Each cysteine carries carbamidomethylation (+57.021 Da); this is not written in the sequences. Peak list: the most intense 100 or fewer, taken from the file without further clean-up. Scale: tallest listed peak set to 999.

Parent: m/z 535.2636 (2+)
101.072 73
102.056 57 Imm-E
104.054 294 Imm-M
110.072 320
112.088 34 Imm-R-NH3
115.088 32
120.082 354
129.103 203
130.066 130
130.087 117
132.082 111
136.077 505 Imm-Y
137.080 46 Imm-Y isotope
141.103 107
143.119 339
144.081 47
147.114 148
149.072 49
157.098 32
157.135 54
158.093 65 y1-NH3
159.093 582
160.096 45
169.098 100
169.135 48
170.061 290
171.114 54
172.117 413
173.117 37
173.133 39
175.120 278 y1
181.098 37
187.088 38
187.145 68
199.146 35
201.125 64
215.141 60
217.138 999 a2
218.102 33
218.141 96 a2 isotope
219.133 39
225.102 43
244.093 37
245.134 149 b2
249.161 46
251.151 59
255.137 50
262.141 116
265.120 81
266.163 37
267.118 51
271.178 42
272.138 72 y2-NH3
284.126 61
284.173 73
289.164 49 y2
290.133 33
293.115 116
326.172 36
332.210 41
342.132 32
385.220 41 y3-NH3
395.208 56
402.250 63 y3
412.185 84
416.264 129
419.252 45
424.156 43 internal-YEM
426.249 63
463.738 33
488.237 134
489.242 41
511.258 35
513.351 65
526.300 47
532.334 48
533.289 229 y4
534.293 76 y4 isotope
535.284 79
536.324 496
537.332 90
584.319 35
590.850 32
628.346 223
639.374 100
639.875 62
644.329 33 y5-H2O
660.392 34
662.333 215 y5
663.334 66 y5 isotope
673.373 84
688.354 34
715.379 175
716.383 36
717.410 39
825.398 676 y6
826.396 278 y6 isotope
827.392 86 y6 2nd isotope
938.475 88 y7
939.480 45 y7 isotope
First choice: MIYEMLNR (0.99)
Modified residues: none
Elemental formula: C46H76N12O13S2
Calculated monoisotopic mass: 1068.5096 Da
Precursor error: +2.8 ppm
Bond coverage: 7 of 7
Protein's organism: Candida albicans
Measured neutral mass: 1068.513 Da

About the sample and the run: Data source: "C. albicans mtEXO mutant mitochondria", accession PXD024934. Taxon: Candida albicans. Experimental condition: material: isolated mitochondria; extract: FASP trypsin digest. The digestion used trypsin. Fragmentation: HCD; instrument: LTQ Orbitrap Elite.